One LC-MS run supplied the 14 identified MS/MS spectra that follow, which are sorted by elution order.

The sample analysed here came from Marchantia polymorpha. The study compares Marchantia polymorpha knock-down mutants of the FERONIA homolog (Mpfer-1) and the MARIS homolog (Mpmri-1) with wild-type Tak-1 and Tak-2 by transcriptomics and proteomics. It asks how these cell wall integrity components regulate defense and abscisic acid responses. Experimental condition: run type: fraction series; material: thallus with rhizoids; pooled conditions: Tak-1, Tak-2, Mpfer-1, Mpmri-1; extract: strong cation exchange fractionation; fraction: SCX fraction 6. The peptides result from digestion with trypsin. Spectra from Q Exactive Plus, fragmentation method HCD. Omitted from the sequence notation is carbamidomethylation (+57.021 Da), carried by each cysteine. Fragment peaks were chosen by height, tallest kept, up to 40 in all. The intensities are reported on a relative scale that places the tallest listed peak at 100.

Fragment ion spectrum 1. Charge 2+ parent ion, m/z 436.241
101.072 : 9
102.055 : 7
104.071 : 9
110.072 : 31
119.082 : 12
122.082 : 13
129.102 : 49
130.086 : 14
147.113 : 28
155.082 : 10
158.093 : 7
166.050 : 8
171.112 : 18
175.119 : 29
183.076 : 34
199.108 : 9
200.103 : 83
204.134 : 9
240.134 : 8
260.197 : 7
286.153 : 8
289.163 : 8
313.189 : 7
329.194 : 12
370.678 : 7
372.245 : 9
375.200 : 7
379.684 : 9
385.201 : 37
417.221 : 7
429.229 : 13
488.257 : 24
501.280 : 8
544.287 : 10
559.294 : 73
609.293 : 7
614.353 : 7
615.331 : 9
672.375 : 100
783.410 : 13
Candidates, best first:
#1 AQIAANQR (very strong)
Precursor neutral mass: 870.467 Da
Labelled peaks: imm Q at 101.072, y1-NH3 at 158.093, y1 at 175.119, b2-NH3 at 183.076, b2 at 200.103, y2-NH3 at 286.153, b3 at 313.189, y3 at 417.221, y4 at 488.257, y5 at 559.294, y6 at 672.375, y7-NH3 at 783.410

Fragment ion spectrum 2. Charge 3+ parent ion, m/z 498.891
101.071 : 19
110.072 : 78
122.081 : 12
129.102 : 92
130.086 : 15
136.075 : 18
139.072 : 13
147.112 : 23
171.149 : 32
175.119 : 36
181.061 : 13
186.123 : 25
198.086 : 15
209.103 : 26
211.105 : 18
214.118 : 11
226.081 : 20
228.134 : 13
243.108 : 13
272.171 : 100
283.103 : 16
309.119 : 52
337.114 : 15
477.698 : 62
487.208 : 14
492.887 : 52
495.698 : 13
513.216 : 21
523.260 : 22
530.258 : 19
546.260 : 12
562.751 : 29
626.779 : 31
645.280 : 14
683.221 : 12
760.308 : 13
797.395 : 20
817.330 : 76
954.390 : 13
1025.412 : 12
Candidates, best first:
#1 QNGAVAHGDDEEPR (very strong)
Precursor neutral mass: 1493.651 Da
Labelled peaks: a1 at 101.071, imm H at 110.072, y1 at 175.119, AH internal at 209.103, b2-NH3 at 226.081, GAV internal at 228.134, b2 at 243.108, y2 at 272.171, b3-NH3 at 283.103, y8 2+ at 477.698, prec-H2O 3+ at 492.887, y9 2+ at 513.216, b6-H2O at 523.260, y4 at 530.258, y10 2+ at 562.751, y12 2+ at 626.779, y5 at 645.280, y6 at 760.308, y7 at 817.330, y8 at 954.390

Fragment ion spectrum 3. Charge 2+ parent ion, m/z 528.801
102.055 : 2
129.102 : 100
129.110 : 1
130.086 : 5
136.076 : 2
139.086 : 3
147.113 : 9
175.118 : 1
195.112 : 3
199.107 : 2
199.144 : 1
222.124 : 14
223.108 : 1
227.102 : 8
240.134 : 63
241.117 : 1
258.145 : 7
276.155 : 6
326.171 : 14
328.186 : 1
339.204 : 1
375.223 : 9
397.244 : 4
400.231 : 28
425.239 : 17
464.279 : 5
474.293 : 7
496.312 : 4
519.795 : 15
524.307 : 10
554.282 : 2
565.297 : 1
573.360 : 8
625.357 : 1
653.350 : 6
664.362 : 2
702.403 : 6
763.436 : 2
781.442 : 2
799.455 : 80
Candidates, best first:
#1 EKPEVVVEK (very strong)
Precursor neutral mass: 1055.587 Da
Labelled peaks: a1 at 102.055, y1-H2O at 129.102, y1-NH3 at 130.086, y1 at 147.113, PE-CO internal at 199.107, VV internal at 199.144, PE internal at 227.102, b2-H2O at 240.134, b2-NH3 at 241.117, b2 at 258.145, y2 at 276.155, PEV internal at 326.171, EVV internal at 328.186, y3 at 375.223, y7 2+ at 400.231, PEVV internal at 425.239, y8 2+ at 464.279, y4 at 474.293, prec-H2O 2+ at 519.795, PEVVV internal at 524.307, b5-H2O at 565.297, y5 at 573.360, PEVVVE internal at 653.350, b6-H2O at 664.362, y6 at 702.403, b7-H2O at 763.436, b7 at 781.442, y7 at 799.455

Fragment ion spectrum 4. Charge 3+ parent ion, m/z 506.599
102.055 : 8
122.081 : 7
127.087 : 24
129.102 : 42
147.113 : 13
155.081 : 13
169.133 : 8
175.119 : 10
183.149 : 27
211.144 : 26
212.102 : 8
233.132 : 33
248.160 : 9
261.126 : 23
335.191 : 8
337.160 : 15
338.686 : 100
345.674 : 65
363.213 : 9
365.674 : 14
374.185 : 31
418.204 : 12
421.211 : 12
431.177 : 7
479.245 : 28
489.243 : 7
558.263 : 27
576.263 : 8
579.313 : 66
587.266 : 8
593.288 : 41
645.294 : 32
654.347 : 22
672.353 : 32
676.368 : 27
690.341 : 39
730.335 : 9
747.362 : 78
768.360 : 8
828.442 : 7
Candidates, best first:
#1 LKAEETVGPNGSSTK (very strong)
Precursor neutral mass: 1516.775 Da
Labelled peaks: imm E at 102.055, GP-CO internal at 127.087, y1-H2O at 129.102, y1 at 147.113, GP internal at 155.081, PN internal at 212.102, y2 at 248.160, y3 at 335.191, y7-NH3 2+ at 337.160, y7 2+ at 345.674, y8-NH3 2+ at 365.674, y8 2+ at 374.185, AEET internal at 431.177, y5 at 479.245, y6-NH3 at 576.263, y6 at 593.288, b6-H2O at 654.347, b6 at 672.353, y7 at 690.341, y8-NH3 at 730.335, y8 at 747.362, b8 at 828.442

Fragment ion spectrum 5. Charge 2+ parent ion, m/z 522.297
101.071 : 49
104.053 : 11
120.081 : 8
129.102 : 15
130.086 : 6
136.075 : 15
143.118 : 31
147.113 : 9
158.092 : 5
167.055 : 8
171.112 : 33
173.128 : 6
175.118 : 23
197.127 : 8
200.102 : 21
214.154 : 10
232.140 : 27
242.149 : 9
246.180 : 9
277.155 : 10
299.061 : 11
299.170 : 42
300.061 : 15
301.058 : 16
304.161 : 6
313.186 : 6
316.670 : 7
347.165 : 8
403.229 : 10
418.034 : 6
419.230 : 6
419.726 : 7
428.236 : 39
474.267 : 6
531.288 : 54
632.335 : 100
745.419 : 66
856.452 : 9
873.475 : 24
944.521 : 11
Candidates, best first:
#1 VAQLTGAVER (very strong)
Precursor neutral mass: 1042.579 Da
Labelled peaks: imm Q at 101.071, a2 at 143.118, y1-NH3 at 158.092, b2 at 171.112, y1 at 175.118, AQ internal at 200.102, QL-CO internal at 214.154, QL internal at 242.149, b3 at 299.170, y2 at 304.161, AQL internal at 313.186, y6 2+ at 316.670, y3 at 403.229, y8-H2O 2+ at 428.236, y4 at 474.267, y5 at 531.288, y6 at 632.335, y7 at 745.419, y8-NH3 at 856.452, y8 at 873.475, y9 at 944.521

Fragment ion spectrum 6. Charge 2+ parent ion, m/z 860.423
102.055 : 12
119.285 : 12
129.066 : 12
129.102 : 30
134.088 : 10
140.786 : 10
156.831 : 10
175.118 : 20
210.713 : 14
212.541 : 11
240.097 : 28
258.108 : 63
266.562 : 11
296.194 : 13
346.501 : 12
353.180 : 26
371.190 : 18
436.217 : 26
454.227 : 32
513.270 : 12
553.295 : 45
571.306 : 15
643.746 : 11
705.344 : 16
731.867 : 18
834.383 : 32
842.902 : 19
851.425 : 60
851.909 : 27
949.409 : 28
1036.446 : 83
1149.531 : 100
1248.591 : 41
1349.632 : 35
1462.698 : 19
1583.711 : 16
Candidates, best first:
#1 EQLTVLSDEGEESRK (very strong)
Precursor neutral mass: 1718.831 Da
Labelled peaks: a1 at 102.055, y1-H2O at 129.102, b2-H2O at 240.097, b2 at 258.108, b3-H2O at 353.180, b3 at 371.190, b4-H2O at 454.227, b5-H2O at 553.295, b5 at 571.306, y6 at 705.344, y13 2+ at 731.867, y7 at 834.383, prec-H2O 2+ at 851.425, prec-NH3 2+ at 851.909, y8 at 949.409, y9 at 1036.446, y10 at 1149.531, y11 at 1248.591, y12 at 1349.632, y13 at 1462.698

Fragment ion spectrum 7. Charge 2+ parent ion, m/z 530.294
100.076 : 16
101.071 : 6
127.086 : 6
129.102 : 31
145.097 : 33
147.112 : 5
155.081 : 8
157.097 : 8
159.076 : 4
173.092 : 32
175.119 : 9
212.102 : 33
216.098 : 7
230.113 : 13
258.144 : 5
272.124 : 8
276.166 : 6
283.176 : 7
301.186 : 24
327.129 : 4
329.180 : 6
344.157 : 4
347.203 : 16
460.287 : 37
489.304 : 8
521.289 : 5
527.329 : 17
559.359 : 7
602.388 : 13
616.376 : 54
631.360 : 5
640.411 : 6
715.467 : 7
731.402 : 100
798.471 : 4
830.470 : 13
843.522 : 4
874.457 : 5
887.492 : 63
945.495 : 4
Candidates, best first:
#1 ATGVDGVLATR (very strong)
Precursor neutral mass: 1058.573 Da
Labelled peaks: GV-CO internal at 129.102, a2 at 145.097, b2-H2O at 155.081, GV internal at 157.097, TG internal at 159.076, b2 at 173.092, y1 at 175.119, b3-H2O at 212.102, b3 at 230.113, TGV internal at 258.144, GVD internal at 272.124, y2 at 276.166, a4 at 301.186, b4 at 329.180, y3 at 347.203, y4 at 460.287, prec-H2O 2+ at 521.289, y5 at 559.359, y6 at 616.376, y7 at 731.402, y8 at 830.470, y9 at 887.492

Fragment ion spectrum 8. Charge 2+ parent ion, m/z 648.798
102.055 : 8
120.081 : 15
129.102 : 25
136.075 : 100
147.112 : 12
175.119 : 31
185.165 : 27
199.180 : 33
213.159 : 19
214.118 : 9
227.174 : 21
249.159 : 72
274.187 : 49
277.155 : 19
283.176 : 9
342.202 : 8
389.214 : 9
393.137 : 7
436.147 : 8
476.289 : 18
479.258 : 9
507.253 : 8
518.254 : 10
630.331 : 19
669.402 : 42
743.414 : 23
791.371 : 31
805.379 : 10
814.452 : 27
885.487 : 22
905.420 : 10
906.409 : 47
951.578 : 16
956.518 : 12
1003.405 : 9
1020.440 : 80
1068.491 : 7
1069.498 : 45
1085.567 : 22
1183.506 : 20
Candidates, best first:
#1 IYNDCLEDVR (very strong)
Precursor neutral mass: 1295.581 Da
Labelled peaks: imm E at 102.055, imm Y at 136.075, y1 at 175.119, a2 at 249.159, y2 at 274.187, b2 at 277.155, y3 at 389.214, YND internal at 393.137, y4 at 518.254, y6 at 791.371, y8-NH3 at 1003.405, y8 at 1020.440, y9 at 1183.506
Probably co-isolated: LVEAAAIQNAAAR/2 at m/z 649.36, with b2 at 213.159, b3 at 342.202, y6 at 630.331, y7 at 743.414, y8 at 814.452, y9 at 885.487, y11 at 1085.567

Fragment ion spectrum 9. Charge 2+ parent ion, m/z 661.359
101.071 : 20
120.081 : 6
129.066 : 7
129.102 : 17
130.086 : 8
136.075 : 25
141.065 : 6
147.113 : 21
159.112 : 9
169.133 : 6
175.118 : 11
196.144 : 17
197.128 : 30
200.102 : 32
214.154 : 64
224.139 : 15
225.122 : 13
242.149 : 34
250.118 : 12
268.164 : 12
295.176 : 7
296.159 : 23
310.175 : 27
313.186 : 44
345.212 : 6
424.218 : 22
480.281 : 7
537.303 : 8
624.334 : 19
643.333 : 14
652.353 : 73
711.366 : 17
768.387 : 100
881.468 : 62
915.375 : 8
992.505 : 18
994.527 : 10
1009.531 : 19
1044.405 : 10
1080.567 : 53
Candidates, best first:
#1 QLAQLGSGSGLYK (very strong)
Precursor neutral mass: 1320.703 Da
Labelled peaks: a1 at 101.071, y1-H2O at 129.102, y1-NH3 at 130.086, imm Y at 136.075, y1 at 147.113, AQ internal at 200.102, a2 at 214.154, b2-H2O at 224.139, b2-NH3 at 225.122, b2 at 242.149, b3-H2O at 295.176, b3-NH3 at 296.159, y2 at 310.175, b3 at 313.186, b4-NH3 at 424.218, y4 at 480.281, b5-NH3 at 537.303, y6 at 624.334, prec-H2O 2+ at 652.353, y7 at 711.366, y8 at 768.387, y9 at 881.468, y10-NH3 at 992.505, b11-H2O at 994.527, y10 at 1009.531, y11 at 1080.567

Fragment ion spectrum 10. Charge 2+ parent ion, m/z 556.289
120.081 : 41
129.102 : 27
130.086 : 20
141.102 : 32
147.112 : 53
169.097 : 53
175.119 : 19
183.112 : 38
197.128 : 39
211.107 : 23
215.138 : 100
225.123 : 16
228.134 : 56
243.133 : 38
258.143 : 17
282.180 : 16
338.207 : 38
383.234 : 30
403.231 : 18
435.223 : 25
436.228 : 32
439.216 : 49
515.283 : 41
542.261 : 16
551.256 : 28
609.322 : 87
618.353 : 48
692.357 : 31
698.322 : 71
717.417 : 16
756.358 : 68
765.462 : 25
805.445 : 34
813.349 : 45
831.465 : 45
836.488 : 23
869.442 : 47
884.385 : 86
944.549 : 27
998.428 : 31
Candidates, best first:
#1 ELLM(ox)GIYEK (very strong)
Precursor neutral mass: 1110.563 Da
Labelled peaks: y1-H2O at 129.102, y1-NH3 at 130.086, y1 at 147.112, a2 at 215.138, b2-H2O at 225.123, b2 at 243.133, y2-H2O at 258.143, b3-H2O at 338.207, y7 2+ at 435.223, y3 at 439.216, b5-H2O at 542.261, y5 at 609.322, y6-CH4SO at 692.357, y6 at 756.358, y7-CH4SO at 805.445, y7 at 869.442
Probably co-isolated: LNADFDNFR/2 at m/z 556.26, with y1 at 175.119, b2 at 228.134, y3 at 436.228, y4 at 551.256, y5 at 698.322, y6 at 813.349, y7 at 884.385, y8 at 998.428

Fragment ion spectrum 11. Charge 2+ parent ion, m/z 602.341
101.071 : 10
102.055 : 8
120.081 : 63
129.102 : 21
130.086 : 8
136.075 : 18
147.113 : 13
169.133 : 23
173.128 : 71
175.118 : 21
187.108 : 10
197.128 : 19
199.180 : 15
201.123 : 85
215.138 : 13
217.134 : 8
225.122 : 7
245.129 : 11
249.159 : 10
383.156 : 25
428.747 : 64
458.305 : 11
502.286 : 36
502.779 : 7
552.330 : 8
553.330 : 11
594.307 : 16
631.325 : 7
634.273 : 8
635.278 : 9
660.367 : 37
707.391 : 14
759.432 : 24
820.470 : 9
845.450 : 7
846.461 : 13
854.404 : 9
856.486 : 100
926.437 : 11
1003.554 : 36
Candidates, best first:
#1 TVFPVSDAVIR (very strong)
Precursor neutral mass: 1202.667 Da
Labelled peaks: imm F at 120.081, PV-CO internal at 169.133, a2 at 173.128, y1 at 175.118, VS internal at 187.108, PV internal at 197.128, b2 at 201.123, FP-CO internal at 217.134, FP internal at 245.129, y8 2+ at 428.747, y4 at 458.305, y9 2+ at 502.286, y6 at 660.367, y7 at 759.432, y8 at 856.486, y9 at 1003.554

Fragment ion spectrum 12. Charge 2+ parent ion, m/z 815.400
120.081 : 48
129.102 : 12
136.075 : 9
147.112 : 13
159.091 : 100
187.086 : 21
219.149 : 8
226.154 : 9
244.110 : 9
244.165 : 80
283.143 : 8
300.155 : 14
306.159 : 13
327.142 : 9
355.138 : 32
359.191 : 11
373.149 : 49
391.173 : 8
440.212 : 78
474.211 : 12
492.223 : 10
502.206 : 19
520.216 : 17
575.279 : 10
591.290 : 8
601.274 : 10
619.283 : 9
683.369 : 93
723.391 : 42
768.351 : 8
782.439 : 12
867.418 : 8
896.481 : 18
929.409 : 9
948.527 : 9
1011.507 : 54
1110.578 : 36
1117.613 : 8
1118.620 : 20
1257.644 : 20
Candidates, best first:
#1 EGWFVDNVPNLDPK (very strong)
Precursor neutral mass: 1628.785 Da
Labelled peaks: imm F at 120.081, y1-H2O at 129.102, y1 at 147.112, imm W at 159.091, y2-H2O at 226.154, y2 at 244.165, b3-H2O at 355.138, y3 at 359.191, b3 at 373.149, GWF internal at 391.173, PNLD internal at 440.212, a4 at 492.223, b4-H2O at 502.206, b4 at 520.216, a5 at 591.290, b5-H2O at 601.274, b5 at 619.283, y6 at 683.369, y7 at 782.439, y8 at 896.481, b8-H2O at 929.409, y9 at 1011.507, y10 at 1110.578, y11 at 1257.644

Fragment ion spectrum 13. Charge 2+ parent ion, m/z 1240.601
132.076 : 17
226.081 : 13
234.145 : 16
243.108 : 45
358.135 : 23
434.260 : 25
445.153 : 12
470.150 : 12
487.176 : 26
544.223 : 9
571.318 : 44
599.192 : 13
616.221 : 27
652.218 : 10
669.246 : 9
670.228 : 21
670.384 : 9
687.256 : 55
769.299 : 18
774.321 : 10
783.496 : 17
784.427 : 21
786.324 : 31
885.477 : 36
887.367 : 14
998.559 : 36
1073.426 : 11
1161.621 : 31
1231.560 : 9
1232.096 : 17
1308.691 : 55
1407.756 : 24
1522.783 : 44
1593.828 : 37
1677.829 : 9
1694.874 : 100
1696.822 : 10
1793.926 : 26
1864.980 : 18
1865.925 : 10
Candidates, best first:
#1 NQDEEAVTADVFYLTNVHSISK (very strong)
Precursor neutral mass: 2479.187 Da
Labelled peaks: b2-NH3 at 226.081, y2 at 234.145, b2 at 243.108, b3 at 358.135, y4 at 434.260, DEEA internal at 445.153, b4-NH3 at 470.150, b4 at 487.176, y5 at 571.318, b5-NH3 at 599.192, b5 at 616.221, b6-H2O at 669.246, b6-NH3 at 670.228, y6 at 670.384, b6 at 687.256, b7-NH3 at 769.299, y7 at 784.427, b7 at 786.324, y8 at 885.477, b8 at 887.367, y9 at 998.559, b10 at 1073.426, y10 at 1161.621, prec-NH3 2+ at 1232.096, y11 at 1308.691, y12 at 1407.756, y13 at 1522.783, y14 at 1593.828, y15-NH3 at 1677.829, y15 at 1694.874, y16 at 1793.926, y17 at 1864.980

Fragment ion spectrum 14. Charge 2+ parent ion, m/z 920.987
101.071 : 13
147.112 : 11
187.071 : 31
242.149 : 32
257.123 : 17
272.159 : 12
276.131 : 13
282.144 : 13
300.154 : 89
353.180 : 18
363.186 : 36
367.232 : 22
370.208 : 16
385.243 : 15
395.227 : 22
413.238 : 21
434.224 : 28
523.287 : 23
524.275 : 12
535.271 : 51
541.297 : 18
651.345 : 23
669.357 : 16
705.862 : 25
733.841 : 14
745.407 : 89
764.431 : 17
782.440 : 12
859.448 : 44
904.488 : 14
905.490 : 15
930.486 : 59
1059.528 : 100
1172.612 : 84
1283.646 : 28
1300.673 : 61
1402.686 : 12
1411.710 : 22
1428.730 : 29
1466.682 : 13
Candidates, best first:
#1 EGLLQQLEANPITASEK (very strong)
Precursor neutral mass: 1839.959 Da
Labelled peaks: imm Q at 101.071, y1 at 147.112, b2 at 187.071, LQ internal at 242.149, QQ internal at 257.123, a3 at 272.159, b3-H2O at 282.144, b3 at 300.154, y3 at 363.186, LQQ internal at 370.208, a4 at 385.243, b4-H2O at 395.227, b4 at 413.238, y4 at 434.224, b5-H2O at 523.287, b5-NH3 at 524.275, y5 at 535.271, b5 at 541.297, b6-H2O at 651.345, b6 at 669.357, y13-H2O 2+ at 705.862, y7 at 745.407, b7-H2O at 764.431, b7 at 782.440, y8 at 859.448, y9 at 930.486, y10 at 1059.528, y11 at 1172.612, y12-NH3 at 1283.646, y12 at 1300.673, y13-NH3 at 1411.710, y13 at 1428.730